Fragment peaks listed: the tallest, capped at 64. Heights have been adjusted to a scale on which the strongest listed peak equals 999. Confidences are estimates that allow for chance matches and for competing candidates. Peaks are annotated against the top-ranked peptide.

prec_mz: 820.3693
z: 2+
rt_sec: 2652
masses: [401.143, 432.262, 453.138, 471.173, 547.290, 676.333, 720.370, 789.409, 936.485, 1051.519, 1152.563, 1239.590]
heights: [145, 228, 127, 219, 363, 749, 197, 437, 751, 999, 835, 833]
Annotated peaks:
y8 1051.519
y9 1152.563
y10 1239.590
y7 936.485
y5 676.333
y6 789.409
y4 547.290
y3 432.262
b4 401.143
Putative peptide: DGNNSTDFIEDWVK
Confidence in the match: 0.99
Formula: C71H102N18O27
Theoretical neutral mass: 1638.7162 Da
Precursor error: +4.8 ppm
Explained intensity: 91%
Bonds covered: 8 of 13
Precursor neutral mass: 1638.724 Da
Cleavage: one end was not made by the enzyme

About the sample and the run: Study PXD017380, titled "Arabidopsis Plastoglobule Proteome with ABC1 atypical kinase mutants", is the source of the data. Organism of origin: Arabidopsis thaliana. Experimental condition: strain: Col-0; time: 2.5 weeks growth; medium: soil, 16 hour photoperiod. For digestion, trypsin was used. Recorded on Q Exactive.